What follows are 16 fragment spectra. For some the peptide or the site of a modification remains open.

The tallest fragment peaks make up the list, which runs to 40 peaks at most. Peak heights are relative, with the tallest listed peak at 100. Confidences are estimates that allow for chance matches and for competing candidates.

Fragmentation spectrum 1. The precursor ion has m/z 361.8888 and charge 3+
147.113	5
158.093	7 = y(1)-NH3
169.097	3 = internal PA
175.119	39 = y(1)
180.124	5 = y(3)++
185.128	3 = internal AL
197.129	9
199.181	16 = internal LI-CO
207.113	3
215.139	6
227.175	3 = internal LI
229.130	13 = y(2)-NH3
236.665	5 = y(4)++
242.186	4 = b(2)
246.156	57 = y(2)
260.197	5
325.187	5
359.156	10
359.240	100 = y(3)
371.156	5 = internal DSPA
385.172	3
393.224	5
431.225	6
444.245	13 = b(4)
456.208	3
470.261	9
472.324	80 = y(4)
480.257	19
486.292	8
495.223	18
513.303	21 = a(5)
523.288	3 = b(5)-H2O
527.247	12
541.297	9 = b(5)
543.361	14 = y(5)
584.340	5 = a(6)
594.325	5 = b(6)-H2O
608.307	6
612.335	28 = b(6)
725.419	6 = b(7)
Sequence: LKDSPALIAR
Probability correct: 99%

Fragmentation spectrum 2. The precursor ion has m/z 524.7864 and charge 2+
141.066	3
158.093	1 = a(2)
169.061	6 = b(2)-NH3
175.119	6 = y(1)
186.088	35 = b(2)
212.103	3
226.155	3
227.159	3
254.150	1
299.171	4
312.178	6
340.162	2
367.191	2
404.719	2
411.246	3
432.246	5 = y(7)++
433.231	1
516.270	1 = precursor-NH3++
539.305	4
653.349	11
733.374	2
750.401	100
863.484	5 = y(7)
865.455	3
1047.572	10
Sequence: ANNGRFTLR
Probability correct: 90%

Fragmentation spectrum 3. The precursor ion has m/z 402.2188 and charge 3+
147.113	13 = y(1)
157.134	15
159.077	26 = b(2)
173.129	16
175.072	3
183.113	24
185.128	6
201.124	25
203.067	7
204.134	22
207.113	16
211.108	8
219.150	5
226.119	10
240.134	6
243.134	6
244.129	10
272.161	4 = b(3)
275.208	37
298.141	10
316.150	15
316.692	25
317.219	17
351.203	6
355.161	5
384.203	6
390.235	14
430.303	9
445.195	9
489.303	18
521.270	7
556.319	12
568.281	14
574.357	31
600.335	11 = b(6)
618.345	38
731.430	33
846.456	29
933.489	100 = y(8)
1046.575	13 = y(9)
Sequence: SALEKALEDTK
Probability correct: 85%
Runners-up: something else (prob. 15%)

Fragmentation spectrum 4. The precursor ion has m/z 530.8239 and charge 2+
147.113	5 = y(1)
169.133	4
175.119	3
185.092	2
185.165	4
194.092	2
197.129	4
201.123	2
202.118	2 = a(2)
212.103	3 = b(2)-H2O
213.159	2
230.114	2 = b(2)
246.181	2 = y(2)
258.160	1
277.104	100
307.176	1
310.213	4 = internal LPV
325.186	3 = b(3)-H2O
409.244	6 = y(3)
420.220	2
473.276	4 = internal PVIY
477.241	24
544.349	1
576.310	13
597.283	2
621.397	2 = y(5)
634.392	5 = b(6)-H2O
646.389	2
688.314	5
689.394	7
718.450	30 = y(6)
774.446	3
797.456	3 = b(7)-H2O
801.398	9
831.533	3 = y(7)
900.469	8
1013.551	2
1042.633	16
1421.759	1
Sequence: QTLPVIYVK
Probability correct: 99%

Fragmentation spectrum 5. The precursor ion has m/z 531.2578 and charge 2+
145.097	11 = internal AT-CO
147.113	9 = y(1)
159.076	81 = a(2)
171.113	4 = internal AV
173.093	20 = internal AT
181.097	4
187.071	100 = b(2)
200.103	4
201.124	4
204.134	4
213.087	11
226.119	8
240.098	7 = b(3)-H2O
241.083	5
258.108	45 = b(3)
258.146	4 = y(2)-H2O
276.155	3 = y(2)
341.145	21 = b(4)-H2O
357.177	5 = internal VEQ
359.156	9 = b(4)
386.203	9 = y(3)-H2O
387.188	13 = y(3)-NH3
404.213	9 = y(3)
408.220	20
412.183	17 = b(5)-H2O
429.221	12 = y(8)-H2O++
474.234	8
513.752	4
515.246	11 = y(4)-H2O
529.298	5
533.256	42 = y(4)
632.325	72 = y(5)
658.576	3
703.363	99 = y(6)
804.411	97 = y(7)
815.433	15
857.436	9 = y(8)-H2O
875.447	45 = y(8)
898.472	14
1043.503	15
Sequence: DAATAVEQEK
Probability correct: 99%

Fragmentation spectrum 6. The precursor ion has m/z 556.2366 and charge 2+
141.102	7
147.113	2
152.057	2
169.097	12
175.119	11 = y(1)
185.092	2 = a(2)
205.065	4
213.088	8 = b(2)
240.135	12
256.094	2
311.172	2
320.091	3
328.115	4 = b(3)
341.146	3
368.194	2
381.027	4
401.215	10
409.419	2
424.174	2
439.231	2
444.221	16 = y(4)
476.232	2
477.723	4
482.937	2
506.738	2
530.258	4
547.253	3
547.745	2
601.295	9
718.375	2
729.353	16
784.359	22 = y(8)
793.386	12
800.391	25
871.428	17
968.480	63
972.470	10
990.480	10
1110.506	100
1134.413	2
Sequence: DPDPGADPGDR
Probability correct: 90%

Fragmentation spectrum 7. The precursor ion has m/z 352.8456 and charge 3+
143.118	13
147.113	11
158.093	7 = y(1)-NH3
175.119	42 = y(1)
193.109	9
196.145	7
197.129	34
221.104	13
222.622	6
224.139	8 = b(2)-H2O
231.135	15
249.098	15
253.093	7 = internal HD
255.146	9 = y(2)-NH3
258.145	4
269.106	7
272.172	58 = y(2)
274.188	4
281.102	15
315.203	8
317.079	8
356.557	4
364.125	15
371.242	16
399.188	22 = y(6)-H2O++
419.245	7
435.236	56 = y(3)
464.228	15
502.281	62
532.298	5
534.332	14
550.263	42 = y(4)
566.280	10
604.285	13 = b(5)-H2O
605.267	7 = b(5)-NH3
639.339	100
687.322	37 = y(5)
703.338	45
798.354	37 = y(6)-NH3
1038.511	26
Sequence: QLQHDYPR
Probability correct: 99%

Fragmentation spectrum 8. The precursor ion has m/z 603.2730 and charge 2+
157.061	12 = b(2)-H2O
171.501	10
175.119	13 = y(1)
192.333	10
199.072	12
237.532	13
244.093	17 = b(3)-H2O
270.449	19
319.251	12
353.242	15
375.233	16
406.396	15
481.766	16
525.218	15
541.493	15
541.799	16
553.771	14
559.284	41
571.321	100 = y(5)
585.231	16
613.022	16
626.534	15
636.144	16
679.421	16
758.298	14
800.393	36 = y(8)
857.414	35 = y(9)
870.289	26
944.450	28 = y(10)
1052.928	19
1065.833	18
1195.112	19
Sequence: SSSSGGGDPEGLR
Probability correct: 90%

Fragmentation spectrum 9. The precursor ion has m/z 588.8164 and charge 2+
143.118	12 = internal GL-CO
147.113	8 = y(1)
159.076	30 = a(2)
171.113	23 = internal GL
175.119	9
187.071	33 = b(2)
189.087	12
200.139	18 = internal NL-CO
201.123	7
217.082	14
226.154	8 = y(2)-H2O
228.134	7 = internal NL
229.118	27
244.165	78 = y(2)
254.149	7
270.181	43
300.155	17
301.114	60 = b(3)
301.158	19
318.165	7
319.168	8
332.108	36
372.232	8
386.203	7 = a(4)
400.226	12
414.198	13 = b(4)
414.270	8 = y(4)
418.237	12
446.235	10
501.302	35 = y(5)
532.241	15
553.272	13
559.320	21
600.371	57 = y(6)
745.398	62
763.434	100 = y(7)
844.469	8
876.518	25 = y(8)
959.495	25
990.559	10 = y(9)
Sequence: DANLYVSGLPK
Probability correct: 99%

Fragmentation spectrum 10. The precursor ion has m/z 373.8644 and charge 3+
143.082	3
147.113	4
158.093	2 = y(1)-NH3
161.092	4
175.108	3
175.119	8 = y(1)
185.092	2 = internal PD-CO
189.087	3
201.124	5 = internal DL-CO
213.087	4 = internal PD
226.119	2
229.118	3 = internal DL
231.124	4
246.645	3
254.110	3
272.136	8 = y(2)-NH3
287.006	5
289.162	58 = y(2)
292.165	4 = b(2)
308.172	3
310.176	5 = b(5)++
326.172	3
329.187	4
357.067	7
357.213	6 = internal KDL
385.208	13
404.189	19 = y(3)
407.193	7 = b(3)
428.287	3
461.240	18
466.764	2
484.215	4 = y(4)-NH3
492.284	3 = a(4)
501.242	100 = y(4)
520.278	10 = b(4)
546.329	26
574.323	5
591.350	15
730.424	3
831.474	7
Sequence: YKDLVPDNR
Probability correct: 99%

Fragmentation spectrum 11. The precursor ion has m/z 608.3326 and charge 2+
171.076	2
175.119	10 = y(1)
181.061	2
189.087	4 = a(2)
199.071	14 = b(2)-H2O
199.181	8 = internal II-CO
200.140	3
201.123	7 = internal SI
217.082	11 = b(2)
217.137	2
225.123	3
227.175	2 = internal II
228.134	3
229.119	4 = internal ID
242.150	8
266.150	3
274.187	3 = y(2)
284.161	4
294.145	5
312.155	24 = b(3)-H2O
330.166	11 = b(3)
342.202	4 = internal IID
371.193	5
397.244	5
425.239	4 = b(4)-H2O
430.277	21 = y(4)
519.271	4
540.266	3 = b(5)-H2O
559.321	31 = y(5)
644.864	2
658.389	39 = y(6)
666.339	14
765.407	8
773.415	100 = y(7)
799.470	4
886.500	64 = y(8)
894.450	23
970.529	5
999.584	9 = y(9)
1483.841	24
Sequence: ESIIDVEGVVR
Probability correct: 99%

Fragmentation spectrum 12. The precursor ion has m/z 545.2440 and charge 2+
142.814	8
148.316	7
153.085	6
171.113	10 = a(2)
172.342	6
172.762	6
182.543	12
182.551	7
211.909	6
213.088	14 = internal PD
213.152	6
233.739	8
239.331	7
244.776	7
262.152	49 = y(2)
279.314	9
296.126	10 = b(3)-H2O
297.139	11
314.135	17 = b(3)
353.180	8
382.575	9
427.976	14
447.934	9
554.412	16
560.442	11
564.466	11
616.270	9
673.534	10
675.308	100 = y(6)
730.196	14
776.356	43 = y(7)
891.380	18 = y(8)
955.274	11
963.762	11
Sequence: TPDTPNSDSR
Probability correct: 90%

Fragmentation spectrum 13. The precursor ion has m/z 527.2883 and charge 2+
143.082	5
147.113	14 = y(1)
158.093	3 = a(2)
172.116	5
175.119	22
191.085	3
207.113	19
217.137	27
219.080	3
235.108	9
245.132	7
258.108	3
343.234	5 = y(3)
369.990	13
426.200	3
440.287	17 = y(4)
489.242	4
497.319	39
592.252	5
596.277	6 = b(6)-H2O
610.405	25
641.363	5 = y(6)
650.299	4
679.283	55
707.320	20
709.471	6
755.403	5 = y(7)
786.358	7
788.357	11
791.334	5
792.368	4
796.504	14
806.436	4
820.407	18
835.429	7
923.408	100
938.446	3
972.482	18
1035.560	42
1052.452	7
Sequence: QGLNNSPPVK
Probability correct: 90%

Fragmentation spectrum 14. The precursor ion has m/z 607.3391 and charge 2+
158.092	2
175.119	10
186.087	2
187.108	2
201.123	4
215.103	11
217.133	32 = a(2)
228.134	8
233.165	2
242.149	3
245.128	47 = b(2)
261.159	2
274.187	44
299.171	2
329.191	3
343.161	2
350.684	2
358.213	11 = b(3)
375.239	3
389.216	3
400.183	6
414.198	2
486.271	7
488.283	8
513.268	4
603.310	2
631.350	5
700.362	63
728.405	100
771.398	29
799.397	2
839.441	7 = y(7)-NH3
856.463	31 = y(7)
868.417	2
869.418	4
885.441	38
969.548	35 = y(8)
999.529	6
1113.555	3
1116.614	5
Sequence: MLLSLKMSYK
Probability correct: 40%
Runners-up: something else (prob. 60%)

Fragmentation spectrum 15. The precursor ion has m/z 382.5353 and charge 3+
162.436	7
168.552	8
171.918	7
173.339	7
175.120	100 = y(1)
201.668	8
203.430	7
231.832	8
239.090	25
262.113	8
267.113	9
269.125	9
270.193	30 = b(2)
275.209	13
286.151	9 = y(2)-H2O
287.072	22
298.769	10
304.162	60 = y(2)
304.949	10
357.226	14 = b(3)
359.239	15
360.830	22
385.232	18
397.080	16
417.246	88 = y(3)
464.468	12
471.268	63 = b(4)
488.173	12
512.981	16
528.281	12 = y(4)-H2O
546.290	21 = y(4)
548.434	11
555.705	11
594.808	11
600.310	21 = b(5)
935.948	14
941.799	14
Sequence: RLSNEELER
Probability correct: 99%

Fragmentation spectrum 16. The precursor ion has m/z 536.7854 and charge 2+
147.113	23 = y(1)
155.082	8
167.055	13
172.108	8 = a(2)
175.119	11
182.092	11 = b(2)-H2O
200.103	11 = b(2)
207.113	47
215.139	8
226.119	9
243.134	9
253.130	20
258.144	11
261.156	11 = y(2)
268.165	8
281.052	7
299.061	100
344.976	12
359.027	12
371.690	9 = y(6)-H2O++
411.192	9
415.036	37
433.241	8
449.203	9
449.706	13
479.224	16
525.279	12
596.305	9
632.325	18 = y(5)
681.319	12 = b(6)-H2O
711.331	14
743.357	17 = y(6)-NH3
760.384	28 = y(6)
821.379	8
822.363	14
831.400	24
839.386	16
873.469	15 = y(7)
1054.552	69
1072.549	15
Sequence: QAIQEELNK
Probability correct: 80%
Runners-up: QALQNELEK (prob. 20%)
Different peptides fit this precursor.

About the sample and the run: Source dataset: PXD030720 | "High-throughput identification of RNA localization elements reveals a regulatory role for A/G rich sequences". The sample originates from Mus musculus. Protein cleavage by trypsin. The data come from Q Exactive HF. Fragments with a clear isotope pattern were recalculated as singly charged ions.